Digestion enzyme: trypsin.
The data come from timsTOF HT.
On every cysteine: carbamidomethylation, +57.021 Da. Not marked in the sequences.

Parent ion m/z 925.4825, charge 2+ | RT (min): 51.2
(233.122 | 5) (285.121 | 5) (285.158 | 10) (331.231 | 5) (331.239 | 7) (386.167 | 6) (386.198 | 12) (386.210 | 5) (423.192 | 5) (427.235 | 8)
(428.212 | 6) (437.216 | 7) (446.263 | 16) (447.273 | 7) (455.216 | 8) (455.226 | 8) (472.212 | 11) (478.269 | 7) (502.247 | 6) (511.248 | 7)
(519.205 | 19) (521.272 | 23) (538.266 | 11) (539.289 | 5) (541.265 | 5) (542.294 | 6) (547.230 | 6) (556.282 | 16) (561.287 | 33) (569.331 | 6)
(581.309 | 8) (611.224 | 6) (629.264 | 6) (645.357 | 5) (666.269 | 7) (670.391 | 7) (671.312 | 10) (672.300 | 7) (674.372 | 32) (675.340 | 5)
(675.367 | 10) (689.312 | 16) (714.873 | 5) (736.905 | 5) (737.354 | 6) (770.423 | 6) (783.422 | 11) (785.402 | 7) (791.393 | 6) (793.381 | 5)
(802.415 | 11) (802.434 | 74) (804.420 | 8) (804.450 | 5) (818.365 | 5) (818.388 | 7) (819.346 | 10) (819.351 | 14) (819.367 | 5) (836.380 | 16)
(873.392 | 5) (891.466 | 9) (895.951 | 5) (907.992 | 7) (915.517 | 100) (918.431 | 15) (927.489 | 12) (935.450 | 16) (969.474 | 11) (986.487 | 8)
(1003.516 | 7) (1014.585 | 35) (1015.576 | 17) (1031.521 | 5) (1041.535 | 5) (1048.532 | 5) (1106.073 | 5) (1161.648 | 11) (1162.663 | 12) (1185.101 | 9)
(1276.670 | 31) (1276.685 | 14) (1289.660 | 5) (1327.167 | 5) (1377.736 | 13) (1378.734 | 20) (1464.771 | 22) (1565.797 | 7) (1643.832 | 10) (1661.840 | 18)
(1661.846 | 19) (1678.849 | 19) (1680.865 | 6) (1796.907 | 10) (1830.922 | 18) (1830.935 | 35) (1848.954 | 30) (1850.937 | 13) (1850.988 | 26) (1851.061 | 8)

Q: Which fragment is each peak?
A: 285.158 (b_3), 331.231 (y_3), 386.198 (b_4), 446.263 (y_4), 455.226 (b_5-18), 556.282 (b_6-18), 561.287 (y_5), 671.312 (b_7-18), 674.372 (y_6), 689.312 (b_7), 785.402 (y_7-17), 802.434 (y_7), 818.365 (b_8-18), 819.351 (b_8-17), 836.380 (b_8), 915.517 (y_8), 918.431 (b_9-17), 935.450 (b_9), 1014.585 (y_9), 1031.521 (b_10-17), 1048.532 (b_10), 1161.648 (y_10), 1276.685 (y_11), 1289.660 (b_12), 1377.736 (y_12), 1378.734 (y_12 M+1), 1464.771 (y_13), 1565.797 (y_14), 1661.840 (y_15-18)

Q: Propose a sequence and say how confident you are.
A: AVNTSTDFVIQLDN(deam)AIK
Confidence: 98%

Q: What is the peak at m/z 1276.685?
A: Assignment for m/z 1276.685: y_11, i.e. the last 11 residues (DFVIQLDNAIK), charge 1+.

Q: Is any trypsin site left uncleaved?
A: Zero missed sites.